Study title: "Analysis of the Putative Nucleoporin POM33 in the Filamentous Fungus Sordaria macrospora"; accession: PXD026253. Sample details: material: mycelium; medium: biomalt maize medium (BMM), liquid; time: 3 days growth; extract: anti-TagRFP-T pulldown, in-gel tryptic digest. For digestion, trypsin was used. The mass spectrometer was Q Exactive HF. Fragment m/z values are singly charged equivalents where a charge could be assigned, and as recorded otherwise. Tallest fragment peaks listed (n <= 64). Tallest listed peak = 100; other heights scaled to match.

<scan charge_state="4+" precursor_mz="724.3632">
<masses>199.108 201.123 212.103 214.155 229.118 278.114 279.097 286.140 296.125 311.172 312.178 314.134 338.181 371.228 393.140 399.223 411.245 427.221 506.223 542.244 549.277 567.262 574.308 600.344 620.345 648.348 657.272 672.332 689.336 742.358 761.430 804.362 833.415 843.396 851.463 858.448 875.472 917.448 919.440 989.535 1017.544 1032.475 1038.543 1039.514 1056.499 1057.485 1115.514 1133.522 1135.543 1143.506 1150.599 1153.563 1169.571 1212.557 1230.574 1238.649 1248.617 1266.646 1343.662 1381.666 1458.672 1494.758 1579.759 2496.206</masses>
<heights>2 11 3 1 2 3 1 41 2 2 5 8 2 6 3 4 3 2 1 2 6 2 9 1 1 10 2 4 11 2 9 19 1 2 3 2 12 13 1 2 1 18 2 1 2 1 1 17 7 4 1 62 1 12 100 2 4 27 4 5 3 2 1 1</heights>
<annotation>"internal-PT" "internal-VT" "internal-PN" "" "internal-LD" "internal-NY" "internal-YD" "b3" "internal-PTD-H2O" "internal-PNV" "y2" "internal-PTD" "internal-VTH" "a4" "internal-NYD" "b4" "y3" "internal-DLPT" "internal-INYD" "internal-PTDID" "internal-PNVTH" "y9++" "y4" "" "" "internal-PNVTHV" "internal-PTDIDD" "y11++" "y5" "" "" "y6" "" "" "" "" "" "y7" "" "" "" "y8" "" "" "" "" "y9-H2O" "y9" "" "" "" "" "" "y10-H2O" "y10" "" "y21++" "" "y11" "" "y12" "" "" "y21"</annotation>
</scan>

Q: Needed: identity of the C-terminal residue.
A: It is arginine (R).

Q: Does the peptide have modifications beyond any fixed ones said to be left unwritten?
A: Modifications to report: none.

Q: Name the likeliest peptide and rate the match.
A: {"GLDIPNVTHVINYDLPTDIDDYVHR": 0.99}

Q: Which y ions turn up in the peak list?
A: y2, y3, y4, y5, y6, y7, y8, y9, y10, y11, y12 and y21.

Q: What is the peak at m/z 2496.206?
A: Peak at m/z 2496.206, assigned y21: the last 21 residues (PNVTHVINYDLPTDIDDYVHR), charge 1+.

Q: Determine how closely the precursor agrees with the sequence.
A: The computed m/z is 724.3634; the error is therefore -0.3 ppm.

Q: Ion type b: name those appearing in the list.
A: b3 and b4.